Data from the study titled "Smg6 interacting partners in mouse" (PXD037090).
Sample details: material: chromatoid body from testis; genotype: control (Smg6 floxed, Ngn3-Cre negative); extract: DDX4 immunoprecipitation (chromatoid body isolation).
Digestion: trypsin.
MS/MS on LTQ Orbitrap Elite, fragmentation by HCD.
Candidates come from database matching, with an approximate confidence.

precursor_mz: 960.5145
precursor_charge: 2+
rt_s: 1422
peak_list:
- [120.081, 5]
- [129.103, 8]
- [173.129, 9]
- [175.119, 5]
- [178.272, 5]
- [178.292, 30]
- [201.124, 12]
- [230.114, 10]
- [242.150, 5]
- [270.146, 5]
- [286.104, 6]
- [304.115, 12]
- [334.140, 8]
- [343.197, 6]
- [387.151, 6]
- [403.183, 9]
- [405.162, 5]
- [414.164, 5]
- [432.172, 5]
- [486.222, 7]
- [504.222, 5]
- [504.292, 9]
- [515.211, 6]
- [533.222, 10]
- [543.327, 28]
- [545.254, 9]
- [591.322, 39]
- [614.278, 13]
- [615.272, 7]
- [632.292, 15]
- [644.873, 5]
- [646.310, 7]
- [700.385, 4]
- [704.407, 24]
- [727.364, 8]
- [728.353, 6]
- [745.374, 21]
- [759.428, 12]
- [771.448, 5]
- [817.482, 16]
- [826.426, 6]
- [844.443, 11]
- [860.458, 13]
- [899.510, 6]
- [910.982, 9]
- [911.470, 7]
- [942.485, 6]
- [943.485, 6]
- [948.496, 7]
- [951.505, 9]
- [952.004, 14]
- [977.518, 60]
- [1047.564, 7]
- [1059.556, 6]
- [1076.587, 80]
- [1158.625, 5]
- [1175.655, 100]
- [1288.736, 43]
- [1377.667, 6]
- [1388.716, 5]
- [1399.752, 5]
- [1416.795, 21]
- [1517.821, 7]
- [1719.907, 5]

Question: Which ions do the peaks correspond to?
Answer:
504.292: y4
591.322: y5
704.407: y6
817.482: y7
977.518: y8
1076.587: y9
1175.655: y10
1288.736: y11
644.873: y11^2
1416.795: y12
759.428: y13^2
1719.907: y15
860.458: y15^2
910.982: y16^2
201.124: b2
403.183: b4
632.292: b6
745.374: b7
844.443: b8
129.103: y1-H2O
1059.556: y9-NH3
1158.625: y10-NH3
700.385: y12-NH3^2
270.146: b3-H2O
486.222: b5-H2O
614.278: b6-H2O
615.272: b6-NH3
727.364: b7-H2O
728.353: b7-NH3
826.426: b8-H2O
173.129: a2
951.505: prec-H2O^2
952.004: prec-NH3^2
230.114: TQ internal
242.150: QI internal
286.104: TSD-H2O internal
304.115: TSD internal
343.197: TQI internal
405.162: TSDT internal
432.172: SDTQ internal

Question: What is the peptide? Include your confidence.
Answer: VTSDTQIVVC(cam)LLSSNRK
Chance of being right: 0.99